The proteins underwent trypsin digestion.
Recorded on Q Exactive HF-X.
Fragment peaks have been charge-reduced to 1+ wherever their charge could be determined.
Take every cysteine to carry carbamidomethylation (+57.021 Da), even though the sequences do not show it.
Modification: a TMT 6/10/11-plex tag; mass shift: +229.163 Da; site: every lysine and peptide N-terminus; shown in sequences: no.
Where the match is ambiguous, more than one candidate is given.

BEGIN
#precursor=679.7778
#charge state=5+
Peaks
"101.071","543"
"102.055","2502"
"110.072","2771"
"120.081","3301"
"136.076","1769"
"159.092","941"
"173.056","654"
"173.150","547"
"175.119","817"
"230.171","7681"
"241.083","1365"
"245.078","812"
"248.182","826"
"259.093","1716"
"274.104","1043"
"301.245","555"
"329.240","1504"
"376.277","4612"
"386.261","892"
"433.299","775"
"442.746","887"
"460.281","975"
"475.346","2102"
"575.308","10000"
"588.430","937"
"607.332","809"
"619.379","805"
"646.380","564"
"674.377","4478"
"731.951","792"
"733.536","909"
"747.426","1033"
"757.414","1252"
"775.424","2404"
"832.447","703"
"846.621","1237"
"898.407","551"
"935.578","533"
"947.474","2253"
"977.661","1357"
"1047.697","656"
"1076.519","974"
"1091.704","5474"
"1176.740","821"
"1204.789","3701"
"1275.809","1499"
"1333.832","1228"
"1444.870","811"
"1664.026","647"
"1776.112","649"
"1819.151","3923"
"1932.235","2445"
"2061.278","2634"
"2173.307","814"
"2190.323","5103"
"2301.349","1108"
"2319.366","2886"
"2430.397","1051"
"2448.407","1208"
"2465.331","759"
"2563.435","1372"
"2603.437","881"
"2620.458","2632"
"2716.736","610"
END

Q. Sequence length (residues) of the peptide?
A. 21 residues long.

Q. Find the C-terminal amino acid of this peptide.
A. Residue: lysine (K).

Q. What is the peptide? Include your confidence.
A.
* VMDVTGDEEEEIKQEINMLKK: 99%

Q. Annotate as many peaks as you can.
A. 101.071: Q immonium, 102.055: E immonium, 173.056: internal GD, 230.171: whole tag, 241.083: internal EE-H2O, 245.078: internal DE, 259.093: internal EE, 274.104: internal TGD, 301.245: a1, 329.240: b1, 376.277: y1, 460.281: b2, 575.308: b3, 646.380: a4, 674.377: b4, 733.536: y2, 747.426: a5, 757.414: b5-H2O, 775.424: b5, 832.447: b6, 846.621: y3, 947.474: b7, 977.661: y4, 1076.519: b8, 1091.704: y5, 1204.789: y6, 1333.832: y7, 1444.870: y8-NH3, 1819.151: y9, 1932.235: y10, 2061.278: y11, 2173.307: y12-NH3, 2190.323: y12, 2301.349: y13-H2O, 2319.366: y13, 2430.397: y14-H2O, 2448.407: y14, 2563.435: y15, 2603.437: y16-NH3, 2620.458: y16

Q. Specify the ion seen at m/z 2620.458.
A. That's y16 at m/z 2620.458, in other words the last 16 residues (GDEEEEIKQEINMLKK), charge 1+.

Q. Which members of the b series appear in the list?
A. b1, b2, b3, b4, b5, b6, b7 and b8.